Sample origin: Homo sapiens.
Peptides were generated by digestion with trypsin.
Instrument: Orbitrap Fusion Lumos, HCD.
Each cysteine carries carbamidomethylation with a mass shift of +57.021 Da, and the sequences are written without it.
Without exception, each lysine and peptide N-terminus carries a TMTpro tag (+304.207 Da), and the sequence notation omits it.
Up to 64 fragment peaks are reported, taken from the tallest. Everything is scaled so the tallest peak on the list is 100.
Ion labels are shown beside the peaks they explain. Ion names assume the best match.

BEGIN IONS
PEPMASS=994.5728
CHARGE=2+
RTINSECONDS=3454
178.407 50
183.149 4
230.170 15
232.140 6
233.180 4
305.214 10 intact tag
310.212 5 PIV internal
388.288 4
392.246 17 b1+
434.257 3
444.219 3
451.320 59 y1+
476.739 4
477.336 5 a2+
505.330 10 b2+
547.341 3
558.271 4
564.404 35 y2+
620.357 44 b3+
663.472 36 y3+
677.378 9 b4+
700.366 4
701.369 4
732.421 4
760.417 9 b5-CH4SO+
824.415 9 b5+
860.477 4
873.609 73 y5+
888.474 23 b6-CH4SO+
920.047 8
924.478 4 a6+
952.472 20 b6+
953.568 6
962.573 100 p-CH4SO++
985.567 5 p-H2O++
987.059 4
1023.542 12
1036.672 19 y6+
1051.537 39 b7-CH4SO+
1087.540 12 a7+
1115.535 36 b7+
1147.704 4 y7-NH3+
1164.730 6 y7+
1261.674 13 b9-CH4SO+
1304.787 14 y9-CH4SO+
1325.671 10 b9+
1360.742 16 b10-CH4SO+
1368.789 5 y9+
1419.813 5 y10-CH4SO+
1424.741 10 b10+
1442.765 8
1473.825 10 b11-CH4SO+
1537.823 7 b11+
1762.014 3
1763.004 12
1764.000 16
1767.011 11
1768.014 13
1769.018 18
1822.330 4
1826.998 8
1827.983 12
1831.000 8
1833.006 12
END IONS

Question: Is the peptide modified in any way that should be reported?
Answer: Yes. To be listed: oxidation on M5.

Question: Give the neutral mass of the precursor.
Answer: A neutral mass of 1987.131 Da follows from (m/z − 1.00728) × 2.

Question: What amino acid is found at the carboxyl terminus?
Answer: Lysine (K).

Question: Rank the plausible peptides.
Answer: SIDGM[Oxidation]QYPIVIK (very high, 99%)

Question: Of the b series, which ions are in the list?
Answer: b1, b2, b3, b4, b5, b6, b7, b9, b10 and b11.

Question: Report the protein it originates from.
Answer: L-2-hydroxyglutarate dehydrogenase, mitochondrial (L2HGDH, Q9H9P8), residues 232 to 243.

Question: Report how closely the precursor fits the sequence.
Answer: The theoretical value, m/z 994.5727, yields a relative error of +0.1 ppm.